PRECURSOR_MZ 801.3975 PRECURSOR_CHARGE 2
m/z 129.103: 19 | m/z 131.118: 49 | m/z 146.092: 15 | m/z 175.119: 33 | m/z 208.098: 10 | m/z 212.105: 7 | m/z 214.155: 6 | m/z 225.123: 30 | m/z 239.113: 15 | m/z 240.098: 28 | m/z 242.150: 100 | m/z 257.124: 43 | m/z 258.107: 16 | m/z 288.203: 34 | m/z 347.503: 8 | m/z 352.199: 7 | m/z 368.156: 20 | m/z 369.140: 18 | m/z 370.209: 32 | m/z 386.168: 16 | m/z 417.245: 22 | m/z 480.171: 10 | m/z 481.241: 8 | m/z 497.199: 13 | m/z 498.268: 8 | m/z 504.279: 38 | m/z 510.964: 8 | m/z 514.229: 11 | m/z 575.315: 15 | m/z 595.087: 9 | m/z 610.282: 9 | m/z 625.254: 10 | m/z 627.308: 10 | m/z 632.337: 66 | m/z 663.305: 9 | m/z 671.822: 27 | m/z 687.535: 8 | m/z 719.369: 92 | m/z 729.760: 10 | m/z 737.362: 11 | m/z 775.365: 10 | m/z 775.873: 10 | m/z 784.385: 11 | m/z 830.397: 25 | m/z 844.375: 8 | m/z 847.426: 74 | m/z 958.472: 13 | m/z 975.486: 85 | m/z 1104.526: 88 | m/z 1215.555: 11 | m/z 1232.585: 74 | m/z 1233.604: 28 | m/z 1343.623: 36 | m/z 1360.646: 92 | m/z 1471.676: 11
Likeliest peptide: LQQQEQQSGASELR
Match probability: 99%
Precursor error: -0.0 ppm | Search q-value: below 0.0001 | Neutral mass: 1600.780 Da | Stretches of unproven order: L1-Q2
Peak annotations:
- 242.150: b2
- 719.369: y7
- 1360.646: y12
- 1104.526: y10
- 975.486: y9
- 847.426: y8
- 1232.585: y11
- 632.337: y6
- 257.124: internal QQ
- 504.279: y4
- 1343.623: y12-NH3
- 288.203: y2
- 175.119: y1
- 370.209: b3
- 225.123: b2-NH3
- 240.098: internal QE-H2O
- 671.822: y12-H2O^2
- 830.397: y8-NH3
- 417.245: y3
- 368.156: internal QQE-H2O
- 386.168: internal QQE
- 258.107: internal QE
- 575.315: y5
- 514.229: internal QQQE
- 1471.676: y13-NH3
- 1215.555: y11-NH3
- 737.362: b6-H2O
- 627.308: b5
- 610.282: b5-NH3
- 498.268: b4
- 481.241: b4-NH3
- 352.199: b3-H2O
- 214.155: a2

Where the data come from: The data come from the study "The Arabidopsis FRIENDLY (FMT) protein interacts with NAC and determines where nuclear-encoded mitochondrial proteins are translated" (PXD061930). Sample source (organism): Arabidopsis thaliana. Conditions of this sample: material: seedlings; time: 8 days growth, 6 h biotin labelling; medium: liquid medium; extract: streptavidin-purified biotinylated proteins, on-bead trypsin digest. The proteins underwent trypsin digestion. Instrument | Q Exactive Plus.